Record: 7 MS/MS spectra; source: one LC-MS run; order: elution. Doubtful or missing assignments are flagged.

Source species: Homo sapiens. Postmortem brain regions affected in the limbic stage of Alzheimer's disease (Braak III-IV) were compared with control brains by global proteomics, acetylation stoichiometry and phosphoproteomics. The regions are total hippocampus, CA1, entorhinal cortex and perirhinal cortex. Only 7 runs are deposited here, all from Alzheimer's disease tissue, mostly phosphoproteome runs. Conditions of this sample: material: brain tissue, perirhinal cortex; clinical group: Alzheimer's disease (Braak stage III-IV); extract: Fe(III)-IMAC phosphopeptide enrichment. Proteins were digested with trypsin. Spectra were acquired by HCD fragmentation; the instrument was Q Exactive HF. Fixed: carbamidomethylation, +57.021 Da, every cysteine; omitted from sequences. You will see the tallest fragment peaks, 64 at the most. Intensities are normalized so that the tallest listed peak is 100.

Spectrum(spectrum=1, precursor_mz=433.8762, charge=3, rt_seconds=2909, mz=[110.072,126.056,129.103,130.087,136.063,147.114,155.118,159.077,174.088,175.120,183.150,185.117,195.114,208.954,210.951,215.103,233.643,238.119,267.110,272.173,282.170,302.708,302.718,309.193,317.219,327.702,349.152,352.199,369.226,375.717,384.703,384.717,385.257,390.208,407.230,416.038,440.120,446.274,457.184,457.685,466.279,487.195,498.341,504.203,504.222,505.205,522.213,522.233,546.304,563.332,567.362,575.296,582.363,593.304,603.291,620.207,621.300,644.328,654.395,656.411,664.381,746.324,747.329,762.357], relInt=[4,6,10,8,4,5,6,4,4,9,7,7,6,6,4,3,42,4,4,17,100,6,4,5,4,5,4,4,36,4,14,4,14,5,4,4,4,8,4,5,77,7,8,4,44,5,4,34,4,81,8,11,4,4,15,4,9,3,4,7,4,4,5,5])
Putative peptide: SS[+79.9663]QGPTVPPPPR - 55% or S[+79.9663]SQGPTVPPPPR - 40%
Positional isomers that this scan does not fully resolve.
Labelled peaks (best match):
175.120	y(1)
272.173	y(2)
369.226	y(3)
185.117	y(3) 2+
466.279	y(4)
233.643	y(4) 2+
563.332	y(5)
282.170	y(5) 2+
440.120	b(4)
352.199	y(3)-NH3
546.304	y(5)-NH3
620.207	b(6)-H2O
195.114	internal PP

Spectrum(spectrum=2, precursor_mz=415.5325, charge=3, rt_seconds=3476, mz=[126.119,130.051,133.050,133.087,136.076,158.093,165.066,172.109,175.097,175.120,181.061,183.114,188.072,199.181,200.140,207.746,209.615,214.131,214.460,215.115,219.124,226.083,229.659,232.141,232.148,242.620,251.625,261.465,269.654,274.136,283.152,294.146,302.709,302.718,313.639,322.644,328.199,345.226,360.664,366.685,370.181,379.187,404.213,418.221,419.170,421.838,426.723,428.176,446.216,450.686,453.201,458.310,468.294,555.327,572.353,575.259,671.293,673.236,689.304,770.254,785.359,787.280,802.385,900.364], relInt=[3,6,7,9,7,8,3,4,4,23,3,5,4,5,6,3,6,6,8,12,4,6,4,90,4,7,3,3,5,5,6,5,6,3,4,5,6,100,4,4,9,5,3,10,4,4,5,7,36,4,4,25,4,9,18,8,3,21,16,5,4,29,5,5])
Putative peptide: GRS[+79.9663]YENLLGR - 99%
Chemical formula: C49H82N17O19P; Explained intensity: 68%; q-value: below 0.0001; Residues the ladder does not order: G1-R2, S3-E5
Labelled peaks:
175.120	y(1)
232.141	y(2)
345.226	y(3)
458.310	y(4)
229.659	y(4) 2+
572.353	y(5)
214.131	b(2)
673.236	b(5)
787.280	b(6)
900.364	b(7)
450.686	b(7) 2+
158.093	y(1)-NH3
215.115	y(2)-NH3
328.199	y(3)-NH3
555.327	y(5)-NH3
283.152	b(3)-H3PO4
446.216	b(4)-H3PO4
575.259	b(5)-H3PO4
689.304	b(6)-H3PO4
770.254	b(6)-NH3
802.385	b(7)-H3PO4
136.076	immonium Y

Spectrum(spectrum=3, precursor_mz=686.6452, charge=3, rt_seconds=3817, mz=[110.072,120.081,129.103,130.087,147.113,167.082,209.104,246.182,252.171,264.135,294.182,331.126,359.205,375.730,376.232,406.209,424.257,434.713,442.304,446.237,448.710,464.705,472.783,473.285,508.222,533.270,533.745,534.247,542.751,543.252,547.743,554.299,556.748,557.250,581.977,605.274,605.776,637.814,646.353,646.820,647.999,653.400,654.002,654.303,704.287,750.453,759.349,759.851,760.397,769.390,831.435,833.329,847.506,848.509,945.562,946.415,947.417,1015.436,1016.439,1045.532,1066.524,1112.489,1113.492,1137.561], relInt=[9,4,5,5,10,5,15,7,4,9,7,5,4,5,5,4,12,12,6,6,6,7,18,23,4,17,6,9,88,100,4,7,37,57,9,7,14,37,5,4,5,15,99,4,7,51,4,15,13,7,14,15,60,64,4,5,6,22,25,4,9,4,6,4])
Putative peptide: QSS[+79.9663]VTSQSQDVANLSSPSR - 25% or QSSVT[+79.9663]SQSQDVANLSSPSR - 20% or QSSVTS[+79.9663]QSQDVANLSSPSR - 20% or QS[+79.9663]SVTSQSQDVANLSSPSR - 20%
Positional isomers that this scan does not fully resolve.
Labelled peaks (best match):
359.205	y(3)
446.237	y(4)
533.270	y(5)
646.353	y(6)
760.397	y(7)
831.435	y(8)
1045.532	y(10)

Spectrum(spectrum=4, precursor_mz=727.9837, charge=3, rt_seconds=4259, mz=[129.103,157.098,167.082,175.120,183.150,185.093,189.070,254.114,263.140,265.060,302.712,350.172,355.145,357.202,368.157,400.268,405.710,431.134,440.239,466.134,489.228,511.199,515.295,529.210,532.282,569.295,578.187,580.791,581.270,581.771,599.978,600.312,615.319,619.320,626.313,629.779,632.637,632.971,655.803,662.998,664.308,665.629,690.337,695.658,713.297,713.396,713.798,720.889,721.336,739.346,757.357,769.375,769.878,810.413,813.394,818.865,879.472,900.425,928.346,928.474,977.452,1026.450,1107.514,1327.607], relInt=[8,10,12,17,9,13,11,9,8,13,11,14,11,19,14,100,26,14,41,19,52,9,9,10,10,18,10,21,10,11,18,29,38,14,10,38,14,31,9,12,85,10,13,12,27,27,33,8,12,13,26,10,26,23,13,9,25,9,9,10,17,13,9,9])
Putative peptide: MGPSSSPIPS[+79.9663]PSPS[+79.9663]PTDPKR - 90%
Chemical formula: C86H142N24O36P2S; Explained intensity: 55%; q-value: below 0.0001; Residues the ladder does not order: M1-G2, P3-I8, P9-S10, P11-S12, P13-S14, P15-T16, P18-K19
Labelled peaks:
175.120	y(1)
400.268	y(3)
515.295	y(4)
713.396	y(6)
357.202	y(6) 2+
977.452	y(8)
489.228	y(8) 2+
581.270	y(10) 2+
713.297	y(12) 2+
189.070	b(2)
757.357	b(8)
879.472	y(8)-H3PO4
440.239	y(8)-H3PO4 2+
532.282	y(10)-H3PO4 2+
1327.607	y(12)-H3PO4
664.308	y(12)-H3PO4 2+
769.375	y(14)-H3PO4 2+
355.145	b(4)-H2O
529.210	b(6)-H2O
739.346	b(8)-H2O
1107.514	b(12)-H3PO4
157.098	internal PS-CO
167.082	internal PS-H2O
185.093	internal PS
265.060	internal PS[+79.9663]
569.295	internal PSSSPI
578.187	internal PS[+79.9663]PTD
581.771	y(10) 2+ isotope
713.798	y(12) 2+ isotope

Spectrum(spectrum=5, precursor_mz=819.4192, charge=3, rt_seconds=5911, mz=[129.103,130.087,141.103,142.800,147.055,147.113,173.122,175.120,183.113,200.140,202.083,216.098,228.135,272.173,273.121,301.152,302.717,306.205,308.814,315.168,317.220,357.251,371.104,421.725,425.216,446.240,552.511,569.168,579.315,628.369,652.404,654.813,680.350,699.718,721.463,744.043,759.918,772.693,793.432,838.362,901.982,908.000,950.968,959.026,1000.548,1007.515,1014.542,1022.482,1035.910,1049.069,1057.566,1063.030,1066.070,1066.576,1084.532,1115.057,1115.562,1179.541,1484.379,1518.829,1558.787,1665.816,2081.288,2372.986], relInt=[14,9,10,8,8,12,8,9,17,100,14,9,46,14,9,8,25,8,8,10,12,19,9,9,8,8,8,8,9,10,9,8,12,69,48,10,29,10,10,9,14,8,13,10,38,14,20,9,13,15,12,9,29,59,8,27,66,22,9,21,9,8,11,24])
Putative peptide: NLSQIENVHGYVLQSHIS[+79.9663]PLK - 60% or NLSQIENVHGYVLQS[+79.9663]HISPLK - 25%
Positional isomers that this scan does not fully resolve.
Labelled peaks (best match):
147.113	y(1)
357.251	y(3)
1558.787	y(13)
950.968	y(16) 2+
1007.515	y(17) 2+
1115.057	y(19) 2+
228.135	b(2)
315.168	b(3)
129.103	y(1)-H2O
130.087	y(1)-NH3
901.982	y(16)-H3PO4 2+
1063.030	y(18)-NH3 2+
1066.070	y(19)-H3PO4 2+
425.216	b(4)-H2O
1665.816	b(15)-NH3
200.140	a(2)
1066.576	y(19)-H3PO4 2+ isotope
1115.562	y(19) 2+ isotope

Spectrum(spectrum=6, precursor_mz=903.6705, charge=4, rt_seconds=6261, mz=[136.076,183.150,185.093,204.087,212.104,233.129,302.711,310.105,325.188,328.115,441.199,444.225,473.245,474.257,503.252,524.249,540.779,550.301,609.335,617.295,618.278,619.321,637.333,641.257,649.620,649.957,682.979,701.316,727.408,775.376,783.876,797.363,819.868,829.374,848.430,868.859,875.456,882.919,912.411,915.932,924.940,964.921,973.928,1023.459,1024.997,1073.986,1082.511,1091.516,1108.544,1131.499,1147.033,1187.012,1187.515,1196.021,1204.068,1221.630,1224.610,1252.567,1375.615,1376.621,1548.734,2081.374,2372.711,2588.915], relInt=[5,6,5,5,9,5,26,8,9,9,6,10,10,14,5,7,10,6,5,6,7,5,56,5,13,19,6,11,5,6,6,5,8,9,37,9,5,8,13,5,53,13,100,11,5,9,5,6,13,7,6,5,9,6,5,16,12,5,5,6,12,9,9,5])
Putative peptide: SPPQNIPNPYLEDTVPINVCGGHSQQQS[+79.9663]PTEK - 85%
Chemical formula: C151H236N43O56PS; Explained intensity: 69%; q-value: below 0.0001; Residues the ladder does not order: S1-P2, P3-N5, P7-N8, P9-Y10, P16-I17, N18-Q27, P29-K32
Labelled peaks:
474.257	y(4)
641.257	y(5)
868.859	y(15) 2+
973.928	y(17) 2+
649.620	y(17) 3+
1023.459	y(18) 2+
1073.986	y(19) 2+
1131.499	y(20) 2+
1196.021	y(21) 2+
1252.567	y(22) 2+
185.093	b(2)
524.249	b(5)
637.333	b(6)
848.430	b(8)
1108.544	b(10)
1221.630	b(11)
819.868	y(15)-H3PO4 2+
924.940	y(17)-H3PO4 2+
964.921	y(17)-H2O 2+
1024.997	y(19)-H3PO4 2+
1082.511	y(20)-H3PO4 2+
1147.033	y(21)-H3PO4 2+
1187.012	y(21)-H2O 2+
1187.515	y(21)-NH3 2+
619.321	b(6)-H2O
1091.516	b(10)-NH3
1548.734	b(14)-H2O
609.335	a(6)
212.104	internal PN
325.188	internal NIP
503.252	internal PYLE
550.301	internal PPQNI
618.278	internal PYLED
136.076	immonium Y
649.957	y(17) 3+ isotope

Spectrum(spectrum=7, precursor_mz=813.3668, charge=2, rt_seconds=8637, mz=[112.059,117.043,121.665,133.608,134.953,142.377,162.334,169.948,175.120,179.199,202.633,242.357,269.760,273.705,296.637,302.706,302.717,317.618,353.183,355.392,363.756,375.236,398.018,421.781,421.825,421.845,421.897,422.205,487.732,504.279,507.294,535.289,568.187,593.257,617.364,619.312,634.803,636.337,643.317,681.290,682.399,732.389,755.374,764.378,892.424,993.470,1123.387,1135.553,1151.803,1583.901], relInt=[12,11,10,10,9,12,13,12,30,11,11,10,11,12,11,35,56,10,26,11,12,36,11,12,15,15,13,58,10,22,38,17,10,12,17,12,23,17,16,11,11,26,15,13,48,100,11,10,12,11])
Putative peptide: [-17.0265]-QLQS[+79.9663]LTCDLESLR - 99%
Chemical formula: C64H109N18O27PS; Explained intensity: 43%; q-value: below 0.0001; Residues the ladder does not order: Q1-Q3, S4-L5, S11-L12
Labelled peaks:
175.120	y(1)
375.236	y(3)
504.279	y(4)
617.364	y(5)
732.389	y(6)
892.424	y(7)
993.470	y(8)
353.183	b(3)
422.205	b(4)-H3PO4
535.289	b(5)-H3PO4
636.337	b(6)-H3PO4
764.378	precursor-H3PO4 2+